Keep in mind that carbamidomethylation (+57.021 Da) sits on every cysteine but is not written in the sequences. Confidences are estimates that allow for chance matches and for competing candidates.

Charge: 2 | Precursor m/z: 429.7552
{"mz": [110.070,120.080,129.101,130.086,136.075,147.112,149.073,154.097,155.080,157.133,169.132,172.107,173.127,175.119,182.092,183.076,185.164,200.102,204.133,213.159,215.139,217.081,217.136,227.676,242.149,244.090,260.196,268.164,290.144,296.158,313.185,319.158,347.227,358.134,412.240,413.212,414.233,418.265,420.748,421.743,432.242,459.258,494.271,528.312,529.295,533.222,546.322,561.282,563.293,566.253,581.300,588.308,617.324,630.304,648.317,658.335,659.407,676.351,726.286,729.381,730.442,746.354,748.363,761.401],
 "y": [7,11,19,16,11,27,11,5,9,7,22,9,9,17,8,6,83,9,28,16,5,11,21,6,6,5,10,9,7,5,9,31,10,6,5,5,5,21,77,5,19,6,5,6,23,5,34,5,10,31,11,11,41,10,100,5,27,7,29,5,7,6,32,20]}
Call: QAIQASIK
Confidence in the match: very strong, 99%
Modified residues: none
Formula: C37H67N11O12
Backbone bonds with an ion: 7 of 7
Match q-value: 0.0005
Source protein: N-acetylgalactosaminyltransferase 7 (GALNT7, Q86SF2)
Observed mass: 857.496 Da
Order taken from the database: none
Peak assignments:
420.748: prec-H2O(2+)
546.322: y5
147.112: y1
659.407: y6
529.295: y5-NH3
418.265: y4
129.101: y1-H2O
130.086: y1-NH3
581.300: b6-H2O
347.227: y3
260.196: y2
313.185: b3
200.102: b2
172.107: a2
182.092: b2-H2O
730.442: y7
183.076: b2-NH3
528.312: y5-H2O
494.271: b5-H2O
296.158: b3-NH3

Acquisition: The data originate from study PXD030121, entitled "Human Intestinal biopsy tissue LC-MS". The origin of the sample is Homo sapiens. Sample conditions: material: colon biopsy tissue; clinical group: severe ulcerative colitis; treatment: none (no infliximab history). Peptides were produced with trypsin as the protease. For these measurements the instrument was Orbitrap Exploris 480 and fragmentation was done by HCD.